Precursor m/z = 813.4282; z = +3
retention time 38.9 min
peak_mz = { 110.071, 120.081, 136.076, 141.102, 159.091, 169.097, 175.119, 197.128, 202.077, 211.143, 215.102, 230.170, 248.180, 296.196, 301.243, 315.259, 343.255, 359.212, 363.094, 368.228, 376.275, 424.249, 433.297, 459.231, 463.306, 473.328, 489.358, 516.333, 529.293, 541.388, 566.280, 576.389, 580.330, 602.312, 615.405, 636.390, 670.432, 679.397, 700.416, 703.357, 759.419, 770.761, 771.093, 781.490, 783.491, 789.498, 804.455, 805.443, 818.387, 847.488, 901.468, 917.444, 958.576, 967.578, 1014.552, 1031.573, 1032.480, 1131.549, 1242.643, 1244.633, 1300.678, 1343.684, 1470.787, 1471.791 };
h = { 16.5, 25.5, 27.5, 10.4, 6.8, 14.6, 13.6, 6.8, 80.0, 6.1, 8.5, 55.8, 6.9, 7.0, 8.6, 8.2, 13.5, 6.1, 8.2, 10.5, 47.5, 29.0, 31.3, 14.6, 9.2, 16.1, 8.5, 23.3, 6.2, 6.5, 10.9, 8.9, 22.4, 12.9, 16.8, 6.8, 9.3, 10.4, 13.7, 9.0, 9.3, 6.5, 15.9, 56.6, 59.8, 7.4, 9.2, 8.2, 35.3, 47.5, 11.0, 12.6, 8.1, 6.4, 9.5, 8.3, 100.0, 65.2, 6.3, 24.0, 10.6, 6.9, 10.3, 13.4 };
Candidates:
1. [+229.1629]-EGWTDVDVIVTM[+15.9949]PAVM[+15.9949]GK[+229.1629]: 0.99
Modified residues: a TMT 6/10/11-plex tag on the N-terminus, oxidation on M12, oxidation on M16 and a TMT 6/10/11-plex tag on K18; Chemical formula: C102[13C]8H178N22[15N]2O33S2; Monoisotopic mass: 2437.2639 Da; Mass error: -0.4 ppm; Explained intensity: 52%; Backbone bonds with an ion: 13 of 17; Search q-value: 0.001; Order taken from the database: G2-W3, V10-M12, P13-A14
Annotated peaks: 376.28 y1 +K[+229.1629] | 433.30 y2 +G | 580.33 y3 +M[+15.9949] | 679.40 y4 +V | 847.49 y6 +PA | 424.25 y6 2+ | 359.21 b1 +[+229.1629]-E | 602.31 b3 +GW | 703.36 b4 +T | 818.39 b5 +D | 917.44 b6 +V | 1032.48 b7 +D | 1131.55 b8 +V | 1244.63 b9 +I | 516.33 y3-CH4SO | 615.41 y4-CH4SO | 783.49 y6-CH4SO | 1031.57 y8-CH4SO | 159.09 Imm-W | 230.17 cleaved tag

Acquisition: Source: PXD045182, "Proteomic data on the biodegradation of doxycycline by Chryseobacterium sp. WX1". The sample originates from Chryseobacterium sp. P567. Sample details: strain: WX1; material: cells; time: 24 h; medium: doxycycline degradation medium. Proteins were subjected to digestion with trypsin. Data were collected with HCD fragmentation on Orbitrap Exploris 480.